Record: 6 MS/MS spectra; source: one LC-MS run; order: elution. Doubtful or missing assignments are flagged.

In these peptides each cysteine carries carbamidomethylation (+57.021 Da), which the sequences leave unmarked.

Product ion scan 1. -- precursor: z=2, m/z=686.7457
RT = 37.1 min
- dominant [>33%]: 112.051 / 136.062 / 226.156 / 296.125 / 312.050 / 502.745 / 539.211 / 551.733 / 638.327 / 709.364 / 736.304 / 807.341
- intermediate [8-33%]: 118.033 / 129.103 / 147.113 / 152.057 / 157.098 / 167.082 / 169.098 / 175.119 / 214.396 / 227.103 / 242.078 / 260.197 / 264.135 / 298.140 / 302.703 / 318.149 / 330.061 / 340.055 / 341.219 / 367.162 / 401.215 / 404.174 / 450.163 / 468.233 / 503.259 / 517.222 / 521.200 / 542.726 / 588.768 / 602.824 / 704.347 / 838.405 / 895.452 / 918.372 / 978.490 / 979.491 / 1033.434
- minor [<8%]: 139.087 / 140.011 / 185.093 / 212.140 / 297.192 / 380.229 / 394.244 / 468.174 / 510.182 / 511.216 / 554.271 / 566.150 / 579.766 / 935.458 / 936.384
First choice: DGS[Phospho]PEAPAS[Phospho]PER (99%)
Explained intensity: 40%; Source protein: Microtubule-associated protein 2 (MAP2, P11137); Order taken from the database: D1-S3, P7-S9, P10-E11
Assigned peaks: 175.119 y1 | 242.078 b3-H3PO4 | 298.140 internal PEA | 340.055 b3 | 401.215 y3 | 404.174 y7(2+) | 468.174 b5-H3PO4 | 468.233 y9-H3PO4(2+) | 517.222 y9(2+) | 539.211 b6-H3PO4 | 551.733 y10-H3PO4(2+) | 566.150 b5 | 638.327 y6-H3PO4 | 709.364 y7-H3PO4 | 736.304 y6 | 807.341 y7 | 838.405 y8-H3PO4 | 918.372 y8-H2O | 935.458 y9-H3PO4 | 936.384 y8 | 1033.434 y9

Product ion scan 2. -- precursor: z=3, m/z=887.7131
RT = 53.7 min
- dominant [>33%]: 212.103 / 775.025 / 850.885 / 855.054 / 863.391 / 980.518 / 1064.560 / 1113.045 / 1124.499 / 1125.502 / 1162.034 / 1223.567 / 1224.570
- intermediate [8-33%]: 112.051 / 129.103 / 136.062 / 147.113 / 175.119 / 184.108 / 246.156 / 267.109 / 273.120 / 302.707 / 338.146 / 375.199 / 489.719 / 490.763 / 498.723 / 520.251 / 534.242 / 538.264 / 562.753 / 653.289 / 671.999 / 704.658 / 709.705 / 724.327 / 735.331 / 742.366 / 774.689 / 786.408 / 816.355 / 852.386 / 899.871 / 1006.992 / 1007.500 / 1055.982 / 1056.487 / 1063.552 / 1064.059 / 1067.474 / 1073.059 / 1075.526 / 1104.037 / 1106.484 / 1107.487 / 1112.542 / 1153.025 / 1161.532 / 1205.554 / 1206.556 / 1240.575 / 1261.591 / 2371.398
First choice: FTDKDQQPSGS[Phospho]EGEDDDAEAALKK (30%) or FTDKDQQPS[Phospho]GSEGEDDDAEAALKK (25%)
Positional isomers that this scan does not fully resolve.
Assigned peaks, taking the likeliest candidate: 129.103 y1-H2O | 147.113 y1 | 538.264 y10(2+) | 735.331 b6 | 850.885 y17-H3PO4(2+) | 855.054 parent-H3PO4(3+) | 863.391 b7 | 899.871 y17(2+) | 1075.526 y10 | 1261.591 y12

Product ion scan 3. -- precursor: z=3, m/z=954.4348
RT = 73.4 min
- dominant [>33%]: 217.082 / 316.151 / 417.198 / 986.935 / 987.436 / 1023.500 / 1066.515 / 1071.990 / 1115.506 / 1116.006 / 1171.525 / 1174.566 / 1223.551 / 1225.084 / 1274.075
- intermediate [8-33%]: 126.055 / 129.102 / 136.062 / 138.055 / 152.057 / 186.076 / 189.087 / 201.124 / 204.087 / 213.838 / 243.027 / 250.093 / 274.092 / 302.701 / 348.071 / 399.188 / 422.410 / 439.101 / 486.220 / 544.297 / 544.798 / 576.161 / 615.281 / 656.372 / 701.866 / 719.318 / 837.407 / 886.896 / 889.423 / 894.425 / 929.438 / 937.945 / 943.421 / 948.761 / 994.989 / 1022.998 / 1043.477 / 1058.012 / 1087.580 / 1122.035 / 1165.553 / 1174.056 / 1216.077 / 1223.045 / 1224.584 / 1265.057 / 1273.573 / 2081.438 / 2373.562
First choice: SEVTSQSGLSNS[Phospho]SDSLDSSTRPPSVTR (45%) or SEVTSQSGLSNSS[Phospho]DSLDSSTRPPSVTR (40%)
Positional isomers that this scan does not fully resolve.
Source protein: Disks large-associated protein 4 (DLGAP4, Q9Y2H0)
Assigned peaks, taking the likeliest candidate: 189.087 a2 | 201.124 internal VT | 217.082 b2 | 316.151 b3 | 399.188 b4-H2O | 417.198 b4 | 486.220 b5-H2O | 544.297 y10(2+) | 656.372 y6 | 701.866 y13(2+) | 719.318 b7 | 837.407 y16-H3PO4(2+) | 889.423 b9 | 894.425 y17-H3PO4(2+) | 937.945 y18-H3PO4(2+) | 943.421 y17(2+) | 948.761 parent-NH3(3+) | 986.935 y18(2+) | 987.436 y18(2+) isotope | 1022.998 y20-H3PO4(2+) | 1023.500 y20-H3PO4(2+) isotope | 1043.477 y19(2+) | 1066.515 y21-H3PO4(2+) | 1071.990 y20(2+) | 1087.580 y10 | 1115.506 y21(2+) | 1116.006 y21(2+) isotope | 1174.056 y23-H3PO4(2+) | 1174.566 y23-H3PO4(2+) isotope | 1223.045 y23(2+) | 1223.551 y23(2+) isotope | 1224.584 y24-H3PO4(2+) | 1265.057 y24-NH3(2+) | 1273.573 y24(2+) | 1274.075 y24(2+) isotope

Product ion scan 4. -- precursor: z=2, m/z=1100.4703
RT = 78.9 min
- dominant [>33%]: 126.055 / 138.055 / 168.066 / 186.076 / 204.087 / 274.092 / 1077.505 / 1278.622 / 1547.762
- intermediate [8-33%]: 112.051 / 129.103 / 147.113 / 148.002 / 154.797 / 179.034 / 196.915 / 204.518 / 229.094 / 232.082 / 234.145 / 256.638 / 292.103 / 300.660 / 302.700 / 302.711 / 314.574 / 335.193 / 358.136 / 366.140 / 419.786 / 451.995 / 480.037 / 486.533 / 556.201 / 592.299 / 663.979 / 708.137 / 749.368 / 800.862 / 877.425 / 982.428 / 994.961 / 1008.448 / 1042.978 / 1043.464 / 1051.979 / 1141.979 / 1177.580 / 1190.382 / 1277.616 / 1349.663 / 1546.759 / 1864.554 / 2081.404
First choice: NNEES[Phospho]PTATVAEQGEDITSK (99%)
Explained intensity: 20%; Source protein: Peptidyl-prolyl cis-trans isomerase FKBP5 (FKBP5, Q13451); Order taken from the database: E4-S5, P6-A8, T9-V10, A11-E12, G14-I17
Assigned peaks: 129.103 y1-H2O | 147.113 y1 | 229.094 b2 | 234.145 y2 | 335.193 y3 | 358.136 b3 | 556.201 b5-H3PO4 | 749.368 y7 | 877.425 y8 | 1077.505 y10 | 1277.616 y12 | 1546.759 y15

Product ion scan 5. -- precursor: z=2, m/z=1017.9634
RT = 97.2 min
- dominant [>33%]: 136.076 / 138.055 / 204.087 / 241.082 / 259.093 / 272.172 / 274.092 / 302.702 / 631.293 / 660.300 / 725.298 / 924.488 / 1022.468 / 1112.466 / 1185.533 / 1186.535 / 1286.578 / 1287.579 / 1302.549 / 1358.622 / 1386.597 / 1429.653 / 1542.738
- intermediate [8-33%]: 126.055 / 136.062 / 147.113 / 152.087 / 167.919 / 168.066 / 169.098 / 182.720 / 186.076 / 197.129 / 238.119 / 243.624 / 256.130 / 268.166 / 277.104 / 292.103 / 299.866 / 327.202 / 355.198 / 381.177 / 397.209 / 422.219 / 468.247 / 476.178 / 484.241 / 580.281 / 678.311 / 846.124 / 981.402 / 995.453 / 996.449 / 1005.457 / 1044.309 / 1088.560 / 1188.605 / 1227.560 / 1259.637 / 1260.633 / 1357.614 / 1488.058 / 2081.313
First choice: GSEGYLAATYPTVGQTS[Phospho]PR (85%)
Explained intensity: 30%; Source protein: Neurofibromin (NF1, P21359); Order taken from the database: G1-A7, P11-V13, G14-S17, P18-R19
Assigned peaks: 136.076 Y immonium | 272.172 y2 | 355.198 internal PTVG | 476.178 b5-H2O | 660.300 b7-H2O | 678.311 b7 | 725.298 y6 | 924.488 y9-H3PO4 | 995.453 b10-H2O | 1022.468 y9 | 1185.533 y10 | 1186.535 y10 isotope | 1188.605 y11-H3PO4 | 1259.637 y12-H3PO4 | 1260.633 y12-H3PO4 isotope | 1286.578 y11 | 1357.614 y12

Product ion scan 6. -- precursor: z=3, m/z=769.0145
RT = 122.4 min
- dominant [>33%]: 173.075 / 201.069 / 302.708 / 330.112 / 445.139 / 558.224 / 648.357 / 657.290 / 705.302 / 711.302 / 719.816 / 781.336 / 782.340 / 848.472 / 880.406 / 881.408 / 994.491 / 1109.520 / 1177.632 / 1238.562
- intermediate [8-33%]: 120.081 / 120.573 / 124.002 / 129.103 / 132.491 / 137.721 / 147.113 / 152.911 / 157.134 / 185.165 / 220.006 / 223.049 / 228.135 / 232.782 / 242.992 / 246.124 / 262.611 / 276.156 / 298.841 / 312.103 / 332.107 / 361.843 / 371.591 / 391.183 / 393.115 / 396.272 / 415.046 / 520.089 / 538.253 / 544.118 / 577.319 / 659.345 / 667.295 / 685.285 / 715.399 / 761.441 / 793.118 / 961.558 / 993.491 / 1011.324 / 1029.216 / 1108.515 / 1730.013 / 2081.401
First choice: CSTAGSS[Phospho]PNSVSELSLASLTEK (40%) or CS[Phospho]TAGSSPNSVSELSLASLTEK (20%) or CSTAGS[Phospho]SPNSVSELSLASLTEK (15%) or CST[Phospho]AGSSPNSVSELSLASLTEK (5%)
Positional isomers that this scan does not fully resolve.
Source protein: Cytospin-B (SPECC1, Q5M775)
Assigned peaks, taking the likeliest candidate: 129.103 y1-H2O | 147.113 y1 | 276.156 y2 | 577.319 y5 | 648.357 y6 | 761.441 y7 | 848.472 y8 | 961.558 y9 | 1011.324 b10-H2O | 1177.632 y11

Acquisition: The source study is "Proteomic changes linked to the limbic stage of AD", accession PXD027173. Sampled organism(s): Homo sapiens. Protease for the digest: trypsin. Measured on Q Exactive HF (HCD).